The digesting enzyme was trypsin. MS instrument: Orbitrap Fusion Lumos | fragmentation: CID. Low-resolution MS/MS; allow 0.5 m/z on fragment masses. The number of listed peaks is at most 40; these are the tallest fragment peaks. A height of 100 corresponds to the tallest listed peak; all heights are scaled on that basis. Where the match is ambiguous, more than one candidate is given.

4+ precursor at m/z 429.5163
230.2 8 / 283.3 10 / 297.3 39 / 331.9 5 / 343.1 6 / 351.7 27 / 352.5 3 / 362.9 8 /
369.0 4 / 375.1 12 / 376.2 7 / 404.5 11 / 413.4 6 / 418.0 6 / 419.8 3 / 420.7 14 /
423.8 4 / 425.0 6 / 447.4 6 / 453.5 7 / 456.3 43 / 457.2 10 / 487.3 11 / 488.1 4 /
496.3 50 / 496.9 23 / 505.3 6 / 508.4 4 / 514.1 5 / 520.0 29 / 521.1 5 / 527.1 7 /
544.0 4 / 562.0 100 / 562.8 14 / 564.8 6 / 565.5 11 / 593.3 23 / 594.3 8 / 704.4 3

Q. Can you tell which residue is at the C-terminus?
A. That is lysine (K).

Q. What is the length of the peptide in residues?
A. Residue count: 8.

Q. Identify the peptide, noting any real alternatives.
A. [TMT6plex]-LLHMEK[TMT6plex]EK[TMT6plex], probability 99%

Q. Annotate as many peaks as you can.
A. 297.3 = b3²⁺; 343.1 = b1; 362.9 = b4²⁺; 375.1 = y5³⁺; 404.5 = b6³⁺; 420.7 = y6³⁺; 456.3 = b2; 457.2 = b2 M+1; 487.3 = y2-H2O or y4-H2O²⁺; 496.3 = y4²⁺; 505.3 = y2; 562.0 = y5²⁺; 565.5 = a3; 593.3 = b3; 594.3 = b3 M+1

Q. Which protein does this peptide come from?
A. Cytochrome P450 2B3 (Cyp2b3, P13107), residues 269 to 276 (shared; other genes: 1).